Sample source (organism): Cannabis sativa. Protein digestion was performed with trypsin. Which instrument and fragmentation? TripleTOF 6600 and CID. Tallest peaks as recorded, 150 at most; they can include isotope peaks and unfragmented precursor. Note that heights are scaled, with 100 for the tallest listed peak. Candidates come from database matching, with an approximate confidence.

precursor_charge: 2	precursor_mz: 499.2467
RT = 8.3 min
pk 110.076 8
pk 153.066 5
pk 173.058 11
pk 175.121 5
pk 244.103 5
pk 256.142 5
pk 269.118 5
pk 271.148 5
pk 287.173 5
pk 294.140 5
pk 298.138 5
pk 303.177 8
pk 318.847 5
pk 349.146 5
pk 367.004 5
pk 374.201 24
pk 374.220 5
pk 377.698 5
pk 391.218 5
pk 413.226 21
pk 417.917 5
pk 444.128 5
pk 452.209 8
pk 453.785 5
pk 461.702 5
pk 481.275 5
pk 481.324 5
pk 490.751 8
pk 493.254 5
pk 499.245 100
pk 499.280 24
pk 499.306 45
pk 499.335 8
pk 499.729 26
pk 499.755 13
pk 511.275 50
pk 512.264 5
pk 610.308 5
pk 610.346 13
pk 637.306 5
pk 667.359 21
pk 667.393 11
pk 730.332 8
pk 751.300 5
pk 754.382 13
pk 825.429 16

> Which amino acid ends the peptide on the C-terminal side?
R, that is, arginine.

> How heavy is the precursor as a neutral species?
Applying (m/z − 1.00728) × 2 yields 996.479 Da.

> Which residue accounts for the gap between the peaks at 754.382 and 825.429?
With a residue mass of 71.037, alanine (A) matches the gap of 71.047.

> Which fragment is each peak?
175.12  y1 +R
303.18  y3 +AG
374.22  y4 +A
511.28  y5 +H
256.14  y5 2+
610.35  y6 +V
667.36  y7 +G
754.38  y8 +S
377.70  y8 2+
825.43  y9 +A
413.23  y9 2+
173.06  b2 +GD
499.25  precursor 2+

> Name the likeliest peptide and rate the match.
GDASGVHAAGR
Probability correct: 0.99

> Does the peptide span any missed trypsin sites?
Count: 0.